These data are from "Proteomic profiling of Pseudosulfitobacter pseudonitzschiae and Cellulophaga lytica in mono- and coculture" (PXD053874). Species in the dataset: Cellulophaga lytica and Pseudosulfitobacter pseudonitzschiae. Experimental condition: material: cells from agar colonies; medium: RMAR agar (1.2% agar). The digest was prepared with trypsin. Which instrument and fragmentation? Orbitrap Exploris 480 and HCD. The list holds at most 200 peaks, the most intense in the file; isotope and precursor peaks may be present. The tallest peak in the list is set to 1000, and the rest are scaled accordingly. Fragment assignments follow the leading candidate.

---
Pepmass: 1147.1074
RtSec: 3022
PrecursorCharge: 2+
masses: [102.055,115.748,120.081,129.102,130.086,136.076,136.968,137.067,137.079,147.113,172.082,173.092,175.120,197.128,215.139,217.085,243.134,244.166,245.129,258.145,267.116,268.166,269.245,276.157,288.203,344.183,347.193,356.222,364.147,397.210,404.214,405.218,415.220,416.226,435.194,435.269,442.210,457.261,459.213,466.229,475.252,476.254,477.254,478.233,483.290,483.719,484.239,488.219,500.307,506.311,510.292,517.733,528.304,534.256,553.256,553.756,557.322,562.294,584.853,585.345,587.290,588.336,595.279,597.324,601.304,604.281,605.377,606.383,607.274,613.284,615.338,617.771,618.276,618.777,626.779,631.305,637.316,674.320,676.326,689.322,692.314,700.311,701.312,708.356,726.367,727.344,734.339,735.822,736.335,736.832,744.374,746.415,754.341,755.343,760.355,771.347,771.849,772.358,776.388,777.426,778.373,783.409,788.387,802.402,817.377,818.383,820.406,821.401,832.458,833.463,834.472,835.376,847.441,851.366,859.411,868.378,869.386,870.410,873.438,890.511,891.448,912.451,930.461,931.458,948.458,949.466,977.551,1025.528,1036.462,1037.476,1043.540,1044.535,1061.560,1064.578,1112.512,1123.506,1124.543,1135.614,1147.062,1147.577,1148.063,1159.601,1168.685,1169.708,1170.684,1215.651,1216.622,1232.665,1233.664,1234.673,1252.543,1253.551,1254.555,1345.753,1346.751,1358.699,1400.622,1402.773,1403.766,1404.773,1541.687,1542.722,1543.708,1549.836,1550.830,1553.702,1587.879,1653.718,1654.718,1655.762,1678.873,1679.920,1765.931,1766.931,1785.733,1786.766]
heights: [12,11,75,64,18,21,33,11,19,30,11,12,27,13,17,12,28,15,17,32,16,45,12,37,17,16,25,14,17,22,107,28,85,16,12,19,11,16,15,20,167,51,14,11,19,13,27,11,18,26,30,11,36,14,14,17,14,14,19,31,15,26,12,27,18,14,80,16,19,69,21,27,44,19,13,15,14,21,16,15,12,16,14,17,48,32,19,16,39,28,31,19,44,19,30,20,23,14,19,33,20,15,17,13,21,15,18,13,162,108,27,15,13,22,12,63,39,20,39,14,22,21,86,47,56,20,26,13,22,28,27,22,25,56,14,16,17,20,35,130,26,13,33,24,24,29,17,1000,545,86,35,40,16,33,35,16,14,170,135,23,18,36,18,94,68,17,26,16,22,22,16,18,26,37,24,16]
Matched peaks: 102.06 is imm. E | 120.08 is imm. F | 173.09 is b2 | 175.12 is y1 | 197.13 is int(TI-H2O) | 215.14 is int(TI) | 243.13 is int(IE) | 258.15 is int(SIG) | 268.17 is b3-H2O | 288.20 is y2 | 344.18 is int(TIE) | 356.22 is int(IEL) | 397.21 is b4-H2O | 415.22 is b4 | 416.23 is b4 iso1 | 435.27 is y3 | 459.21 is int(ELSE) | 500.31 is a5 | 506.31 is y4 | 510.29 is b5-H2O | 528.30 is b5 | 597.32 is b6-H2O | 605.38 is y5 | 606.38 is y5 iso1 | 615.34 is b6 | 726.37 is b7-H2O | 744.37 is b7 | 777.43 is y7 | 873.44 is b8-H2O | 890.51 is y8 | 891.45 is b8 | 930.46 is b9-H2O | 931.46 is b9-H2O iso1 | 948.46 is b9 | 949.47 is b9 iso1 | 977.55 is y9 | 1043.54 is b10-H2O | 1044.54 is b10-H2O iso1 | 1061.56 is b10 | 1064.58 is y10 | 1135.61 is y11 | 1215.65 is y12-NH3 | 1232.67 is y12 | 1233.66 is y12 iso1 | 1234.67 is y12 iso2 | 1345.75 is y13 | 1346.75 is y13 iso1 | 1402.77 is y14 | 1403.77 is y14 iso1 | 1404.77 is y14 iso2 | 1549.84 is y15 | 1550.83 is y15 iso1 | 1678.87 is y16 | 1765.93 is y17 | 1766.93 is y17 iso1
Best hit: ATIELSEFGIPASSIGDVAFLR (very strong)
Mods: none
Theoretical neutral mass: 2292.2002 Da
Bonds covered: 18 of 21
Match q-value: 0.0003
Protein: Conserved repeat domain protein (Celly_3091, F0RDG6)
Position in protein: 948-969
Protein's organism: Cellulophaga lytica
Peptide ends: one end was not made by the enzyme
Stretches of unproven order: A1-T2, I3-E4, G16-D17